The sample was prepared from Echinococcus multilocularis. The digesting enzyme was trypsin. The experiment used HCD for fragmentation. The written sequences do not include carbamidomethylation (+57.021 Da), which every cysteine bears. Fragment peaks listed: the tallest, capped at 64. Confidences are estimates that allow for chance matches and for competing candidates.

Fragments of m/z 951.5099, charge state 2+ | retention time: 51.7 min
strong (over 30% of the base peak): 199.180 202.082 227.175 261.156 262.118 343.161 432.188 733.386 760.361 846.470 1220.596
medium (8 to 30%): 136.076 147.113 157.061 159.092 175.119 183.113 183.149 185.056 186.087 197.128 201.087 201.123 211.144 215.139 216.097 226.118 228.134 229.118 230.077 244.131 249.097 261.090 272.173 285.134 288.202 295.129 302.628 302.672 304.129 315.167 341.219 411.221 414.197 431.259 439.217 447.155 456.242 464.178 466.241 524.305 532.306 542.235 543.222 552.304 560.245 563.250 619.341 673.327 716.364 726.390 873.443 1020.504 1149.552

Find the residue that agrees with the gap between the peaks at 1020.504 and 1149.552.
The match is glutamate (E): gap 129.048, residue mass 129.043.

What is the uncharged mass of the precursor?
Neutral mass: 1901.005 Da; formula: (m/z − 1.00728) × 2.

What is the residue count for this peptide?
The peptide is 16 residues long.

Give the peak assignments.
- 227.175: b2
- 199.180: a2
- 432.188: y3
- 343.161: int. IDN
- 1220.596: y10
- 760.361: y6
- 552.304: b5-17
- 543.222: y4-17
- 560.245: y4
- 456.242: int. LIDN
- 1020.504: y8
- 1149.552: y9
- 873.443: y7
- 295.129: y2
- 542.235: y4-18
- 414.197: int. DNLA
- 673.327: y5
- 466.241: int. SLQH

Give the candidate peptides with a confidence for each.
  LLIDNLAEFLSLQHFE (90%)

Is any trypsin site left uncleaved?
Zero.

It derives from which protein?
sn-1-specific diacylglycerol lipase ABHD11 (EmuJ_000708700, A0A068YBH7), residues 270 to 285.

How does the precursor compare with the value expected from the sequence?
Computed m/z 951.5040, giving +6.2 ppm error.

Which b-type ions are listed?
b2.